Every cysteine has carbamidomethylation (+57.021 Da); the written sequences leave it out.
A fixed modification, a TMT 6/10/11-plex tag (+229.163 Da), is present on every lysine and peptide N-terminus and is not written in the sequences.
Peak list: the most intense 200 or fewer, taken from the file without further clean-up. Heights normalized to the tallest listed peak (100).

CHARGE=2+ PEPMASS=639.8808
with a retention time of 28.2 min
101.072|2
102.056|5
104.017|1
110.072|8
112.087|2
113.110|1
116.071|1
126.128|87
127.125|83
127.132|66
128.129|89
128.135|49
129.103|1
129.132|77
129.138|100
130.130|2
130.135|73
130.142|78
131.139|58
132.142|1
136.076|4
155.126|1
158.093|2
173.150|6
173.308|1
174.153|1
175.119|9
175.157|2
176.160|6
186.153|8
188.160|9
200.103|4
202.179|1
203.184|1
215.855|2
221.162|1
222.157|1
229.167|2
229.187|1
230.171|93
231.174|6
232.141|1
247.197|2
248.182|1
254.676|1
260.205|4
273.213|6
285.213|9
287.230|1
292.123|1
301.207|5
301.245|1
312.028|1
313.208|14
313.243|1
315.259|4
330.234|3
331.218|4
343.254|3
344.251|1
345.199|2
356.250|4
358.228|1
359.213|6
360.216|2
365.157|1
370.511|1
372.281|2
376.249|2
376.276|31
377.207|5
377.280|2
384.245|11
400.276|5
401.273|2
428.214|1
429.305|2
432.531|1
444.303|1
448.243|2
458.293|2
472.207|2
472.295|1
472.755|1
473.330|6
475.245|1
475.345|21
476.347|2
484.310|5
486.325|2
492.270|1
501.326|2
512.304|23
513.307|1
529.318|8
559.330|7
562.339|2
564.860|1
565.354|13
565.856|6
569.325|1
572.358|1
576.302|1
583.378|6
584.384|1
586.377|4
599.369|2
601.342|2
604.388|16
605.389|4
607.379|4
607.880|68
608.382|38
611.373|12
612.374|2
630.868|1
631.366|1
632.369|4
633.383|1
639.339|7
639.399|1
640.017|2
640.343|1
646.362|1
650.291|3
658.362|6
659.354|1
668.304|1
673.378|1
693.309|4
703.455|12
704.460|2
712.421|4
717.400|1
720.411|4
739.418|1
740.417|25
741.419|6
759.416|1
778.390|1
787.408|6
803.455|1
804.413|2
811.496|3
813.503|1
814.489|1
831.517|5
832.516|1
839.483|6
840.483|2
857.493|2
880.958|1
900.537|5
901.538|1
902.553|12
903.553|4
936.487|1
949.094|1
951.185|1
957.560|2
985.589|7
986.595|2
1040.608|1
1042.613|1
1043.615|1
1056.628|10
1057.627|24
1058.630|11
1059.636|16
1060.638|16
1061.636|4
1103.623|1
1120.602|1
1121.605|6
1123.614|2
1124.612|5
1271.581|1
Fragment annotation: 101.072: Q immonium, 102.056: E immonium, 126.128: reporter ion, 127.125: reporter ion, 127.132: reporter ion, 128.129: reporter ion, 128.135: reporter ion, 129.132: reporter ion, 129.138: reporter ion, 130.130: reporter ion, 130.135: reporter ion, 130.142: reporter ion, 131.139: reporter ion, 132.142: reporter ion iso1, 230.171: tag ion, 231.174: tag ion iso1, 376.276: y(1), 377.207: b(1), 377.280: y(1) iso1, 384.245: b(2)-CH4SO, 448.243: b(2), 475.345: y(2), 476.347: y(2) iso1, 512.304: b(3)-CH4SO, 513.307: b(3)-CH4SO iso1, 576.302: b(3), 586.377: y(3)-H2O, 604.388: y(3), 605.389: y(3) iso1, 607.880: parent-CH4SO^2+, 608.382: parent-CH4SO^2+ iso1, 611.373: b(4)-CH4SO, 612.374: b(4)-CH4SO iso1, 630.868: parent-H2O^2+, 631.366: parent-NH3^2+, 703.455: y(4), 704.460: y(4) iso1, 740.417: b(5)-CH4SO, 741.419: b(5)-CH4SO iso1, 804.413: b(5), 813.503: y(5)-H2O, 814.489: y(5)-NH3, 831.517: y(5), 832.516: y(5) iso1, 839.483: b(6)-CH4SO, 840.483: b(6)-CH4SO iso1, 902.553: y(6), 903.553: y(6) iso1
Call: M[+15.9949]AQVEVK (99%)
Molecular formula: C50[13C]8H101N11[15N]2O16S; Precursor mass error: +4.0 ppm; Explained intensity: 73%; Bond coverage: 6 of 6; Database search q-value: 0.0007; Taxon: Mus musculus

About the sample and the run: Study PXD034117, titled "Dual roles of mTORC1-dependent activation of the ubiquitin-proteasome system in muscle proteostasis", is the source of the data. Organism: Mus musculus. Conditions of this sample: material: skeletal muscle. Proteolysis: trypsin. The mass spectrometer was Q Exactive HF.